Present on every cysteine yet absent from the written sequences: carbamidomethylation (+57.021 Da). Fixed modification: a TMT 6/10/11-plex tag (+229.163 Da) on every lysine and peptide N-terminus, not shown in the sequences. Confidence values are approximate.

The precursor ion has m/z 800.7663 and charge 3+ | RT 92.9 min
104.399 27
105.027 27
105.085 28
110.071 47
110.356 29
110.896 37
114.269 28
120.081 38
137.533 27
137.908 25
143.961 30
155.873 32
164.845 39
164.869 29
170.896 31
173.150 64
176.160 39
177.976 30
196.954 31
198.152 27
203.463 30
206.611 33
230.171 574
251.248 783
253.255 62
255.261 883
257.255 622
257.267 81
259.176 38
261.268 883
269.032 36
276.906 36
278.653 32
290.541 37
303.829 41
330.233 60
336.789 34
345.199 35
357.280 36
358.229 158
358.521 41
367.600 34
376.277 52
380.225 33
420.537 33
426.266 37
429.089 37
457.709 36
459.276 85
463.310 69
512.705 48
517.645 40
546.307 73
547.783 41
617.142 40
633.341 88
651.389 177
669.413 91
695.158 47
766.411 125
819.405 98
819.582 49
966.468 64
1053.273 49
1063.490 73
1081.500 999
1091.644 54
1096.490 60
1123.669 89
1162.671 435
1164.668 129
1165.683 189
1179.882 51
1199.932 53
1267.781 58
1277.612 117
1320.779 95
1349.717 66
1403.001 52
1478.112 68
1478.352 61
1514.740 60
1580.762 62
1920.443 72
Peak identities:
y1+ +K	376.277
y2+ +S	463.310
y4+ +ST	651.389
y5+ +D	766.411
y6+ +K	1123.669
b1+ +Q	358.229
b2+ +T	459.276
b3+ +S	546.307
b4+ +S	633.341
b6+ +GE	819.405
b7+ +F	966.468
b8+ +D	1081.500
b10+ +PV	1277.612
b8-H2O+	1063.490
a1+	330.233
int. DPVK	669.413
F immonium	120.081
whole tag	230.171
Proposed sequence: QTSSGEFDPVKDSTSK, 0.99
Monoisotopic mass: 2399.2789 Da; Precursor error: -0.7 ppm; Intensity explained: 32%; Cleavages seen: 12 of 15; Residues whose order the peaks leave open: G5-E6, P9-V10, S13-T14

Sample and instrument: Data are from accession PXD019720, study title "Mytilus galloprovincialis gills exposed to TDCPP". Sampled organism(s): Mytilus galloprovincialis. Proteolysis: trypsin. The spectra were recorded on LTQ Orbitrap Elite.